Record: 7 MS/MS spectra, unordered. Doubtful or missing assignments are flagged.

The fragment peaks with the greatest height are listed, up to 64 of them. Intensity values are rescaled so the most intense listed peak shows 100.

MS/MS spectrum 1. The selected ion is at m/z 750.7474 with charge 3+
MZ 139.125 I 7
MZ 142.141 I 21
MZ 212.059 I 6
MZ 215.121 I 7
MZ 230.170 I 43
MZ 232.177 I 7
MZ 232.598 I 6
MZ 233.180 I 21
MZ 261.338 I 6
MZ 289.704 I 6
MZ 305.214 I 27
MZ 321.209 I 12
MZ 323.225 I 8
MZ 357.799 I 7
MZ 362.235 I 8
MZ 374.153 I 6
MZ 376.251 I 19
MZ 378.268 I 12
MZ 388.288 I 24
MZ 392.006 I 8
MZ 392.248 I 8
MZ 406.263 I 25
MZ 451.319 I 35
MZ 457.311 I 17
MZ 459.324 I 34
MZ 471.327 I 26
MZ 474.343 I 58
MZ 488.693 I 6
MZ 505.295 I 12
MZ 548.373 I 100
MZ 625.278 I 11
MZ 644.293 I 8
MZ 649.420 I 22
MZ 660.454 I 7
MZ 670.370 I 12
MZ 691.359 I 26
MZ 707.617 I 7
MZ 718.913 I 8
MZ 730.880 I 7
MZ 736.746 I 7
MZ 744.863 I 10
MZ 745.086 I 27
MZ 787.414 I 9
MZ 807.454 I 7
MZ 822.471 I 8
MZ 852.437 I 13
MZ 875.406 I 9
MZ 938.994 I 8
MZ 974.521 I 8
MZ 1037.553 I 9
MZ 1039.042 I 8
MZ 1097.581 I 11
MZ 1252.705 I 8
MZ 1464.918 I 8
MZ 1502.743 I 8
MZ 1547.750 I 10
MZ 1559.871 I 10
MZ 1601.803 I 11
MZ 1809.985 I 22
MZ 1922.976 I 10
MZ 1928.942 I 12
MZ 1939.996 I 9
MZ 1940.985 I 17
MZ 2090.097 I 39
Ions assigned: y2 (548.373), y1 (451.319), cleaved tag (305.214), b4 (691.359), y3 (649.420), b1 (376.251), b7++ (670.370), b2 (505.295), b9 (1601.803), b8++ (744.863), y8 (1559.871), b6 (1252.705)
Call: [+304.2071]-AEADK[+304.2071]ESC[+45.9877]LTPK[+304.2071]
Confidence: 90%
Protein match: Albumin (Alb, P07724)
Neutral mass: 2249.220 Da

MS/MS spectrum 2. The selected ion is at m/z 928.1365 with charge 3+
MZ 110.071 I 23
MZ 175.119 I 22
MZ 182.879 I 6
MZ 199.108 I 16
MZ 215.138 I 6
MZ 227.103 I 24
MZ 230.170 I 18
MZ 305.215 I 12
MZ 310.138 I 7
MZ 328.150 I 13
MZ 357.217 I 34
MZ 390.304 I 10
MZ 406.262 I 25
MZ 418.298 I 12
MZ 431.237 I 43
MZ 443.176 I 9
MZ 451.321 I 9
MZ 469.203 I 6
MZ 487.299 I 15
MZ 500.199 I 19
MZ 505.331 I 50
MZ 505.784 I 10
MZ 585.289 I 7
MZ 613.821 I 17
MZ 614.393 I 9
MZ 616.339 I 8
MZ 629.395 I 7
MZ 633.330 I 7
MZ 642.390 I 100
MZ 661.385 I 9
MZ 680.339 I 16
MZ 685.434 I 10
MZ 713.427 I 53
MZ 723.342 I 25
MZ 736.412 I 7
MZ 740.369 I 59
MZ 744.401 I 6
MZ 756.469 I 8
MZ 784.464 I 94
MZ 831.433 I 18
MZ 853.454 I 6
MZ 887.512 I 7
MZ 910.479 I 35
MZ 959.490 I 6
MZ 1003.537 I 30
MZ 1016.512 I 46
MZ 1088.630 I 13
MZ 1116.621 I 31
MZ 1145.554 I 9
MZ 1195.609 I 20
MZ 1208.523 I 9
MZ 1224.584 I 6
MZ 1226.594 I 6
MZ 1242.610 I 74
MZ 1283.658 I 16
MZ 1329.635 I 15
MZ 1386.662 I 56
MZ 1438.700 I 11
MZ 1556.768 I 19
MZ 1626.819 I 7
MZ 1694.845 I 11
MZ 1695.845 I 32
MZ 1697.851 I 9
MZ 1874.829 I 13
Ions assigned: b3 (642.390), b5 (784.464), y11 (1242.610), y13 (1386.662), b4 (713.427), b2 (505.331), y9 (1016.512), b4++ (357.217), b1 (406.262), internal PE (227.103), imm. H (110.071), y1 (175.119), y15 (1556.768), internal PETN[Deamidated]G (500.199), y7 (831.433), b9++ (613.821), b10 (1283.658), internal PE-CO (199.108), y4 (487.299), y12 (1329.635), internal PET (328.150), cleaved tag (305.215), b7++ (505.784), a4 (685.434), y10 (1145.554), a3 (614.393), internal PETN[Deamidated] (443.176), a5 (756.469), y5 (616.339), internal PET-H2O (310.138), b10-H2O++ (633.330), y8 (959.490), y6 (744.401)
Call: [TMTpro]-TVHAAPETN[Deamidated]GIGSPEGQSQEAQLR
Confidence: 90%
Modified residues: a TMTpro tag on the N-terminus and deamidation on N9
Chemical formula: C110[13C]7H189N33[15N]2O43
Theoretical neutral mass: 2781.3854 Da
Bond coverage: 19 of 23
Protein match: Serine/threonine-protein kinase MRCK gamma (Cdc42bpg, Q80UW5)
Neutral mass: 2781.388 Da
Residues whose order the peaks leave open: P6-E7, T8-N9, A21-L23

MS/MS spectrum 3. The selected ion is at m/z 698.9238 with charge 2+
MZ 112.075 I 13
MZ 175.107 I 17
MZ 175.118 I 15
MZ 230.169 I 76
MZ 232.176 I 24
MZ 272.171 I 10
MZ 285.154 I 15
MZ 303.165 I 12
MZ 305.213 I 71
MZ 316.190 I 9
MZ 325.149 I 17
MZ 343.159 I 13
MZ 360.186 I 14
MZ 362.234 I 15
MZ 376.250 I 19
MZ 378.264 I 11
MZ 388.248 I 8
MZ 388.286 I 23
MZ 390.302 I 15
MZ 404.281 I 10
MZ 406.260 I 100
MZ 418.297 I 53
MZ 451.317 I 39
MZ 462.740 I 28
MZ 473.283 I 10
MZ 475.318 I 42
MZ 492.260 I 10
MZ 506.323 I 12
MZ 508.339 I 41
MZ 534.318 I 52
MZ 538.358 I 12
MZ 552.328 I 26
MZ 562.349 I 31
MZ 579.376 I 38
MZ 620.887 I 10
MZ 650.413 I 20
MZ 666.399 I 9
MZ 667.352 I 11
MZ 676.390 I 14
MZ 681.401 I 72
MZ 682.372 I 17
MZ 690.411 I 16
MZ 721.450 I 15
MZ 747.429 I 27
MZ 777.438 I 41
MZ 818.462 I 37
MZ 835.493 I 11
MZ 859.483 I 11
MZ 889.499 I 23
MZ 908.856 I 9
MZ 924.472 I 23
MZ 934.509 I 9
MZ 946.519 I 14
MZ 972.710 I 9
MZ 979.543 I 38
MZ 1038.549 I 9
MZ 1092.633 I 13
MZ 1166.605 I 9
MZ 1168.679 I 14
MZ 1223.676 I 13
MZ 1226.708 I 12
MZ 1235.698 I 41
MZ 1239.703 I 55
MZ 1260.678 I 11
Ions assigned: cleaved tag (305.213), b1 (418.297), b2 (475.318), y2 (508.339), y1 (451.317), y3 (579.376), y8 (979.543), b6 (818.462), b3 (562.349), b5 (747.429), b7 (889.499), y4 (650.413), precursor-NH3++ (690.411), a1 (390.302), y5 (721.450), b8 (946.519), b4 (676.390), y6 (835.493)
Call: [TMTpro]-LGSNAAAGK[TMTpro]
Confidence: 99%
Modified residues: a TMTpro tag on the N-terminus and a TMTpro tag on K9
Chemical formula: C48[13C]14H107N13[15N]4O18
Theoretical neutral mass: 1395.8331 Da
Bond coverage: 8 of 8
Protein match: Iron-sulfur cluster co-chaperone protein HscB (Hscb, Q8K3A0)
Neutral mass: 1395.833 Da
Residues whose order the peaks leave open: none

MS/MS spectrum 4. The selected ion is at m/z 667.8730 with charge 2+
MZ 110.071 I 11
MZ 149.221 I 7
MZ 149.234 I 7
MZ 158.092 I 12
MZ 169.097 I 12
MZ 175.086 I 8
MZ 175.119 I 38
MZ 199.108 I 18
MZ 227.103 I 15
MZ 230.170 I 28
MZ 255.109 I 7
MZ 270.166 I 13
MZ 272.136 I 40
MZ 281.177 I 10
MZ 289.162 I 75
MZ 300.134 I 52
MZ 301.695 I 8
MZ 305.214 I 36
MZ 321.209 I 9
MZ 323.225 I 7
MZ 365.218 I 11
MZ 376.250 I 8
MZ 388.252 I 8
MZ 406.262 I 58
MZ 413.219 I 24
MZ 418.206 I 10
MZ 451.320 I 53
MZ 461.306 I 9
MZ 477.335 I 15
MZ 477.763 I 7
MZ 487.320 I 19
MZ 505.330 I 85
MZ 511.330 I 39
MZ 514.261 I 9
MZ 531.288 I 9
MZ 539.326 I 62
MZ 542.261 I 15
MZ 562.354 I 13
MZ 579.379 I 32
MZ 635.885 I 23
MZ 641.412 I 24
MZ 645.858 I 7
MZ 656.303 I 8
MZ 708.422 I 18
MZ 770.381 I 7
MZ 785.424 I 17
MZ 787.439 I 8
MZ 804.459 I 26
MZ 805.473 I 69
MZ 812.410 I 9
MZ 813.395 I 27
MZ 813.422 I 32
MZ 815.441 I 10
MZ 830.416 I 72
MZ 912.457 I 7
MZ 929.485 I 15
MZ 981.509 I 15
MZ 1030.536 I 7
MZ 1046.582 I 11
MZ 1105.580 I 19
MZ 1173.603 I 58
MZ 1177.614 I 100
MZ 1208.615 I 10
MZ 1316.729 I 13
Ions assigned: b2 (505.330), y2 (289.162), y6 (830.416), b1 (406.262), y2-NH3 (272.136), y1 (175.119), cleaved tag (305.214), y6-NH3 (813.395), b4 (804.459), internal PW[Oxidation]L (413.219), b2-H2O (487.320), a2 (477.335), y7 (929.485), internal PW[Oxidation]LE (542.261), y1-NH3 (158.092), b6 (1046.582), y3 (418.206), y6-H2O (812.410), y4 (531.288), y4-NH3 (514.261), internal PW[Oxidation]LEN (656.303), y7-NH3 (912.457)
Call: [TMTpro]-TVPW[Oxidation]LENR
Confidence: 55%
Competing matches: [TMTpro]-TVP[Oxidation]WLENR (15%)
Neutral mass: 1333.731 Da

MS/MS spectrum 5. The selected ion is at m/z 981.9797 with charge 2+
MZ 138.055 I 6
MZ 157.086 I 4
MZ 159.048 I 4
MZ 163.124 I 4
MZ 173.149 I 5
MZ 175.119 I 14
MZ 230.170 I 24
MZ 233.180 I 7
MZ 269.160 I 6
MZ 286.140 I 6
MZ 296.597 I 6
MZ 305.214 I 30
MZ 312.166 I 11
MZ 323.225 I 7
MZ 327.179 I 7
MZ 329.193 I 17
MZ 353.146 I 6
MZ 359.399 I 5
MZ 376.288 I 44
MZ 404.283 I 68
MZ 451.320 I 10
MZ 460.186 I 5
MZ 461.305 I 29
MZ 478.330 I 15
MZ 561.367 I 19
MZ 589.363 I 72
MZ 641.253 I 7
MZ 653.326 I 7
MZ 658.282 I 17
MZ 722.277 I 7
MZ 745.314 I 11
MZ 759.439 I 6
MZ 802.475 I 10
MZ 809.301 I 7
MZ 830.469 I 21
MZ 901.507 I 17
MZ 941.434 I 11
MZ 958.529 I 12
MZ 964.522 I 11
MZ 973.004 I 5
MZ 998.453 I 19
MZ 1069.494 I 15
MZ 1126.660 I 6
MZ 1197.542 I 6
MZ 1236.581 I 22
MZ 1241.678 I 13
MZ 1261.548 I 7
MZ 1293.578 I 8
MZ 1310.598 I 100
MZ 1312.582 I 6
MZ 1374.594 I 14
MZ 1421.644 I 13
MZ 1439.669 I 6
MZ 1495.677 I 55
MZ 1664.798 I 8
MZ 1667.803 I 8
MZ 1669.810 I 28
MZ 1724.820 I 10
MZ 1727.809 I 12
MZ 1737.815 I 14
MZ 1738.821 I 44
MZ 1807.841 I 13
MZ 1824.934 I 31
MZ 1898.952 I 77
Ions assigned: y14-CH4SO (1310.598), b3 (589.363), b1 (404.283), y16-CH4SO (1495.677), a1 (376.288), cleaved tag (305.214), b2 (461.305), b6 (830.469), y10-CH4SO (998.453), a3 (561.367), b7 (901.507), y6-CH4SO (658.282), y3 (329.193), y11-CH4SO (1069.494), y1 (175.119), y14 (1374.594), b11 (1241.678), b8 (958.529), y3-NH3 (312.166), y9-CH4SO (941.434), y7-CH4SO (745.314), a6 (802.475), y13 (1261.548), y6 (722.277), b5 (759.439), y13-CH4SO (1197.542)
Call: [+304.2071]-VGQP[+15.9949]GAAGPVSPM[+15.9949]C[+45.9877]PGR
Confidence: 30%
Competing matches: [+304.2071]-VGQP[+15.9949]GAAGPVSP[+15.9949]MC[+45.9877]PGR (10%)
Neutral mass: 1961.945 Da

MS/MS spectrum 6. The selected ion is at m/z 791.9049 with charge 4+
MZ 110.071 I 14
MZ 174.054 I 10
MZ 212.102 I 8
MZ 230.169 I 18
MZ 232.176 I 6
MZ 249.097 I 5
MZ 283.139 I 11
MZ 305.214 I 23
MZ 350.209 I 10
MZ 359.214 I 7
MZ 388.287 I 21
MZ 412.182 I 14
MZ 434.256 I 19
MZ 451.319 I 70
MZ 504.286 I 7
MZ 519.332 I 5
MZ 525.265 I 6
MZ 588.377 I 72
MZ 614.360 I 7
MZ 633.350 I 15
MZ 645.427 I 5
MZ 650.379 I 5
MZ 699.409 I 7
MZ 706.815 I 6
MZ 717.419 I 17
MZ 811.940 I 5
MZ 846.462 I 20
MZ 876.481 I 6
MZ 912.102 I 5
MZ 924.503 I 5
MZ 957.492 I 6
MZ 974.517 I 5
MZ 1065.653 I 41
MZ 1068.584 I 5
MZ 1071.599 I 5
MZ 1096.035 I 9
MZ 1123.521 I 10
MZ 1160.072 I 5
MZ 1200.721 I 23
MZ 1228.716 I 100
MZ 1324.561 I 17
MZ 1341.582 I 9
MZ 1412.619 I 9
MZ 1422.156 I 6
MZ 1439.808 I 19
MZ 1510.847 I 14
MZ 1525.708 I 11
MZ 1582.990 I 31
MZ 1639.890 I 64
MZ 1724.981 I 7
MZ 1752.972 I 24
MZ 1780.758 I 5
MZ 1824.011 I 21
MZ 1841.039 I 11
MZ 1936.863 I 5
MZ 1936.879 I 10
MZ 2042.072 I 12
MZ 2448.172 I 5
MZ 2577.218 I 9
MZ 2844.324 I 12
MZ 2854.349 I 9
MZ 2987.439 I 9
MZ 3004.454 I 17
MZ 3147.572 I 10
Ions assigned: b5 (1228.716), y2 (588.377), y1 (451.319), b9 (1639.890), b4 (1065.653), b10 (1752.972), cleaved tag (305.214), a5 (1200.721), b11 (1824.011), y4 (846.462), b1 (434.256), b7 (1439.808), y3 (717.419), y7-NH3 (1324.561), b3 (633.350), internal PNAE (412.182), imm. H (110.071), b8 (1510.847), b12 (2042.072), y9 (1525.708), internal PNA (283.139), y13 (1936.879), y3-H2O++ (350.209), y6 (1123.521), y8 (1412.619), b13++ (1096.035), b16 (2577.218), y7 (1341.582), internal PN (212.102), y3-H2O (699.409), y3++ (359.214), a10 (1724.981), y8++ (706.815), y5-NH3 (957.492), internal PNAEL (525.265), b14++ (1160.072), y5 (974.517), b9-NH3++ (811.940), b15 (2448.172)
Call: [+304.2071]-EAQK[+304.2071]YPNAELAW[+31.9898]C[+45.9877]QEEHK[+304.2071]
Confidence: 40%
Neutral mass: 3163.590 Da

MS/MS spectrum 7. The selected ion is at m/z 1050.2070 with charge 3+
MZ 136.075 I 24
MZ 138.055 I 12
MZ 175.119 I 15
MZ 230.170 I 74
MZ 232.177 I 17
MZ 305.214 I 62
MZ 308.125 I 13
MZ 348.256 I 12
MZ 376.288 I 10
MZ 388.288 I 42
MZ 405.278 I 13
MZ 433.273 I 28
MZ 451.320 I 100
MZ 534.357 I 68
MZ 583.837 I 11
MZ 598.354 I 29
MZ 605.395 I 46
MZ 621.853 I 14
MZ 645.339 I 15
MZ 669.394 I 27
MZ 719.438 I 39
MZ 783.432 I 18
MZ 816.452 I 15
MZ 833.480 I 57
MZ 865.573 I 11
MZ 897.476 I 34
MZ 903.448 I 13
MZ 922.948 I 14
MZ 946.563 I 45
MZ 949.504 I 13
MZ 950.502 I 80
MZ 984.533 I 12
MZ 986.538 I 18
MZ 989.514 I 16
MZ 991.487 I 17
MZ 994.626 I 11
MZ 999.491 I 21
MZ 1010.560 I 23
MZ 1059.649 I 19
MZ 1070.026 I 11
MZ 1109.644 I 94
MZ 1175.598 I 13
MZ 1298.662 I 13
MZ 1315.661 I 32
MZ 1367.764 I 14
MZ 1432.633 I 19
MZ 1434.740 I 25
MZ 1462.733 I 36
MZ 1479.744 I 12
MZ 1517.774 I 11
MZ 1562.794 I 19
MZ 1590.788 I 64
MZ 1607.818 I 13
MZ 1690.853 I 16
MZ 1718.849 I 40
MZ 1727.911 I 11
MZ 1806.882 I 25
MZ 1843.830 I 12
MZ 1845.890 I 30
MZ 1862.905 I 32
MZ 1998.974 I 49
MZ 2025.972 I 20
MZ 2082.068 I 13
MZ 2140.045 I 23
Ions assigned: y1 (451.320), b4 (1109.644), y2-CH4SO (534.357), b8 (1590.788), cleaved tag (305.214), y5-CH4SO (833.480), y3-CH4SO (605.395), y6-CH4SO (946.563), b9 (1718.849), y4-CH4SO (719.438), b7 (1462.733), y5 (897.476), b6 (1315.661), b11 (1862.905), b11-NH3 (1845.890), y2 (598.354), b1 (433.273), y3 (669.394), a7 (1434.740), imm. Y (136.075), y6 (1010.560), b12 (2025.972), y7-CH4SO (1059.649), a8 (1562.794), y4 (783.432), a9 (1690.853), b11-H2O++ (922.948), a1 (405.278), internal SGY (308.125), b10++ (903.448), b3 (994.626), b13++ (1070.026), b2 (865.573), b5++ (583.837)
Call: [+304.2071]-QK[+304.2071]EN[+0.9840]GC[+45.9877]FQQSGYLLNNAM[+15.9949]K[+304.2071]
Confidence: 90%
Protein match: Pregnancy zone protein (Pzp, Q61838)
Neutral mass: 3147.599 Da

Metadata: This sample is of Mus musculus origin. For digestion, trypsin was used. Analysis was carried out on Orbitrap Fusion Lumos.